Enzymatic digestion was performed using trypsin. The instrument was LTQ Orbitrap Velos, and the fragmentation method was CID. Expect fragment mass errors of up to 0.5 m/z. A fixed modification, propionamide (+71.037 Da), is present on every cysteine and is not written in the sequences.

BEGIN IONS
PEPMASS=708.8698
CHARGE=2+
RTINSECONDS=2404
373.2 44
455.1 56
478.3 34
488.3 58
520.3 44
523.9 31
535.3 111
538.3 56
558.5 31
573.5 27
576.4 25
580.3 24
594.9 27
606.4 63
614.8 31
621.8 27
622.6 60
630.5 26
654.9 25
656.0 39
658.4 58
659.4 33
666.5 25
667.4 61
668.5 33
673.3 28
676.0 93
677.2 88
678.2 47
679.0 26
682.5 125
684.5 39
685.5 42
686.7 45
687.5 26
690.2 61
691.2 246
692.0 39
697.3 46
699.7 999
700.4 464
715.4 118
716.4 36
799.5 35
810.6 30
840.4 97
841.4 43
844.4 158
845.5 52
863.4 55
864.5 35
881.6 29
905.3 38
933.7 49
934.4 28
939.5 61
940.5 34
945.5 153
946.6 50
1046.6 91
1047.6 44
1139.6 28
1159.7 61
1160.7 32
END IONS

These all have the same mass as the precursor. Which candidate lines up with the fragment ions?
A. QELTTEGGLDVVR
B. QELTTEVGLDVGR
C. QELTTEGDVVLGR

Candidate A.

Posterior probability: 99%
Fragment assignments:
  373.2 y3
  488.3 y4
  658.4 y6
  715.4 y7
  844.4 y8
  945.5 y9
  1046.6 y10
  1159.7 y11
  699.7 precursor-H2O++
  659.4 y6 M+1
  716.4 y7 M+1
  845.5 y8 M+1
  946.6 y9 M+1
  1047.6 y10 M+1
  1160.7 y11 M+1